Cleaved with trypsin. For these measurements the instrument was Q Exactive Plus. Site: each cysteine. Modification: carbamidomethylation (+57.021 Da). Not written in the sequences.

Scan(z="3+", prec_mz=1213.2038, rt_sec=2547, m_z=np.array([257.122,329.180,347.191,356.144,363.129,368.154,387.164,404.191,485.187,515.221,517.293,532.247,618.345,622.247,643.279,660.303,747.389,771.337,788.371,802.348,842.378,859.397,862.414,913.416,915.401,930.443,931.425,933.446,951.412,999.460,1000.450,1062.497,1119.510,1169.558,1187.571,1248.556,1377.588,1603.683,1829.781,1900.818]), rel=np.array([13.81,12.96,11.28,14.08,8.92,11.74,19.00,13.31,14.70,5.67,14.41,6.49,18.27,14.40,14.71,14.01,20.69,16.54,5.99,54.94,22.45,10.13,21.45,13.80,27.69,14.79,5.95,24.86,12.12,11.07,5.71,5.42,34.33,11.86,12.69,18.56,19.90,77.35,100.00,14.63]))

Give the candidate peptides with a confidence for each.
QFQQQQAASAVTSM(+15.99)SQAPEPEEEGEADETGLEAK (99%)

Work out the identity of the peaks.
int(QQ) = 257.122, y3-H2O = 329.180, y3 = 347.191, int(EPE) = 356.144, int(M(+15.99)SQ) = 363.129, b3-NH3 = 387.164, b3 = 404.191, int(EPEE) = 485.187, b4-NH3 = 515.221, y5 = 517.293, b4 = 532.247, y6 = 618.345, b5-NH3 = 643.279, b5 = 660.303, y7 = 747.389, b6-NH3 = 771.337, b6 = 788.371, y15^2+ = 802.348, b7-NH3 = 842.378, b7 = 859.397, y8 = 862.414, b8-NH3 = 913.416, y17^2+ = 915.401, b8 = 930.443, y9 = 933.446, b9-H2O = 999.460, b9-NH3 = 1000.450, y10 = 1062.497, y11 = 1119.510, b11-H2O = 1169.558, b11 = 1187.571, y12 = 1248.556, y13 = 1377.588, y15 = 1603.683, y17 = 1829.781, y18 = 1900.818

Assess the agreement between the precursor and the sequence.
A theoretical m/z of 1213.2076 puts the error at -3.1 ppm.

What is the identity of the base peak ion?
Peak at m/z 1829.781, assigned y17: the last 17 residues (PEPEEEGEADETGLEAK), charge 1+.